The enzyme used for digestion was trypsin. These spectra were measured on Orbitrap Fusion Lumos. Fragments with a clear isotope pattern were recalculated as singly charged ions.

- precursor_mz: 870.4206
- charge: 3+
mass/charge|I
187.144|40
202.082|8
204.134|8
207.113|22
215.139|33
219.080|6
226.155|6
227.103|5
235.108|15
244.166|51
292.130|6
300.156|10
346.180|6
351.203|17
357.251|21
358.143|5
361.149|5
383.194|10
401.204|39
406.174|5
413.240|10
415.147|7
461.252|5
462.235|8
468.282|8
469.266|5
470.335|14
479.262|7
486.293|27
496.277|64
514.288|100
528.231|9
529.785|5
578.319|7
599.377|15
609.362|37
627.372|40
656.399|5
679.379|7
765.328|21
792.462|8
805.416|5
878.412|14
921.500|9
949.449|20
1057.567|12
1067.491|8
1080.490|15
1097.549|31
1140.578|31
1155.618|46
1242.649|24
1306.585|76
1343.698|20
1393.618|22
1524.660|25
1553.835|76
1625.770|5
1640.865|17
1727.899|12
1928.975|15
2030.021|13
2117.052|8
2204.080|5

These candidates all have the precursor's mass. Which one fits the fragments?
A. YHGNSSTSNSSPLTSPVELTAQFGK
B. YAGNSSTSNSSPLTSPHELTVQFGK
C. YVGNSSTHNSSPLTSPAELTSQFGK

B
The matched b and y ions number 3 for A, 21 for B and 3 for C.

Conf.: 99%
Annotation:
y2 204.13
y3 351.20
y4 479.26
y6 679.38
y7 792.46
y8 921.50
y8²⁺ 461.25
y9²⁺ 529.79
y10 1155.62
y11 1242.65
y12 1343.70
y14 1553.84
y15 1640.87
y16 1727.90
y18 1928.98
y19 2030.02
y20 2117.05
y21 2204.08
b2 235.11
b3 292.13
b4 406.17
y4-NH3 462.24
a2 207.11
int(PLTSP) 496.28